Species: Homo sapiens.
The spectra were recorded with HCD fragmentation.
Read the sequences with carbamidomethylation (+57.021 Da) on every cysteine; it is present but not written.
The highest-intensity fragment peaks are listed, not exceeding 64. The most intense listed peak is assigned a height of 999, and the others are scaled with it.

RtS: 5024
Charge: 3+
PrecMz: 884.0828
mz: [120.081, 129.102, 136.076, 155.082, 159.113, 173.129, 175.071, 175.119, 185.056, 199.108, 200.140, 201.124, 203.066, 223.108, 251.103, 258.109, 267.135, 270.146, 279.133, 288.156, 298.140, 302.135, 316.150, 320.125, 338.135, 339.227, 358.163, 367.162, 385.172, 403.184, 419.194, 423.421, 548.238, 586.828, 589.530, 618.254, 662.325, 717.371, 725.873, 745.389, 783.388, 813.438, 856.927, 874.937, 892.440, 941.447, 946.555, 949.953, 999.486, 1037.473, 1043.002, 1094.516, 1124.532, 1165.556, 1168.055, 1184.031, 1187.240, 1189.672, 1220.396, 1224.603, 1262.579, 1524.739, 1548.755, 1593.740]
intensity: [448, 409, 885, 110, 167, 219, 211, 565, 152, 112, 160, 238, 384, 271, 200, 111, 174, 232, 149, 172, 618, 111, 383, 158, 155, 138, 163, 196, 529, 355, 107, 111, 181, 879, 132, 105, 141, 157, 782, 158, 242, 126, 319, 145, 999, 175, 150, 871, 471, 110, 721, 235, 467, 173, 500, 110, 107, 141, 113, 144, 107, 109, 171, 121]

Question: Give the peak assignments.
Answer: y15^2 at 892.440, immonium Y at 136.076, y10^2 at 586.828, y16^2 at 949.953, y12^2 at 725.873, y18^2 at 1043.002, b3-H2O at 298.140, y1 at 175.119, b4-H2O at 385.172, y20^2 at 1168.055, y17^2 at 999.486, y19^2 at 1124.532, immonium F at 120.081, b2 at 203.066, b3 at 316.150, b4 at 403.184, y14^2 at 856.927, int(SY-CO) at 223.108, y13^2 at 783.388, int(SL) at 201.124, int(SL-CO) at 173.129, a2 at 175.071, int(SY) at 251.103, b5-H2O at 548.238, y16-NH3^2 at 941.447, a3 at 288.156, y13-NH3 at 1548.755, int(SYS-H2O) at 320.125, int(SYS) at 338.135, b2-H2O at 185.056, y21^2 at 1224.603, y7-NH3 at 813.438, int(SVD) at 302.135

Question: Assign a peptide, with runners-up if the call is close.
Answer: DSLSYSVDAFDYDLQTGQISNRR
Est. probability: 0.99

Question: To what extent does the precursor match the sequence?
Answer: Theoretical m/z 884.0842; mass error -1.6 ppm.

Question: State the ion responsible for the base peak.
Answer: m/z 892.440 is assigned as y15^2, that is, the last 15 residues (AFDYDLQTGQISNRR), charge 2+.

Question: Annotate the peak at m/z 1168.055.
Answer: m/z 1168.055 is labelled y20^2, which refers to the last 20 residues (SYSVDAFDYDLQTGQISNRR), charge 2+.